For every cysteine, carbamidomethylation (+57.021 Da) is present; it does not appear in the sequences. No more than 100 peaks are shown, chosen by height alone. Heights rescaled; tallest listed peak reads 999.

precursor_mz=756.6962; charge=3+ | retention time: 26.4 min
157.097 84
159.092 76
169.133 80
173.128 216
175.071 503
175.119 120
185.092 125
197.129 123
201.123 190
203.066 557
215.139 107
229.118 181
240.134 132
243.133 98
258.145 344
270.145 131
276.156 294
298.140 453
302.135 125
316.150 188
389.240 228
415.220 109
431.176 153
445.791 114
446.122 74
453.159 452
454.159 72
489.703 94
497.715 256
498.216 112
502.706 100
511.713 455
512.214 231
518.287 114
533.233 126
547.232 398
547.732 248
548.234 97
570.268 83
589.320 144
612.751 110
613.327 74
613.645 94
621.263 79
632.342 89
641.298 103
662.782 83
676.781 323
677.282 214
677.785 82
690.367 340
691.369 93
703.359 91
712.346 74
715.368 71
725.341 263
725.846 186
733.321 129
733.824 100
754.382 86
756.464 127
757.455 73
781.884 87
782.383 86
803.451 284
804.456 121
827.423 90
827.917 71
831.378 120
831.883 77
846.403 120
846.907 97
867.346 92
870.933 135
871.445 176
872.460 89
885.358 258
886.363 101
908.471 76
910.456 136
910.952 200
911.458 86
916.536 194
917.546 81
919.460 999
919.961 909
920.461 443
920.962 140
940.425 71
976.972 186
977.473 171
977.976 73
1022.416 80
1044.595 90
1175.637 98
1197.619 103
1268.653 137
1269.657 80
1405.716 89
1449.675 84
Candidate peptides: unknown

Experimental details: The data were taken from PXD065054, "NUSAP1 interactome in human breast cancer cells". The sample analysed here came from Homo sapiens. Flag-tagged NUSAP1 was immunoprecipitated from MG132-treated triple-negative breast cancer cells to identify its binding partners. The interactome was used to find transcriptional corepressors that link NUSAP1 to HIF repression. Experimental condition: strain: MDA-MB-231; material: cell lysate; genotype: stable Flag-NUSAP1 expression; health: triple-negative breast cancer; treatment: MG132; dose: 10 µM; time: 6 h; extract: anti-Flag immunoprecipitation. Proteins were digested with trypsin. Mass spectrometer Q Exactive HF, fragmentation HCD.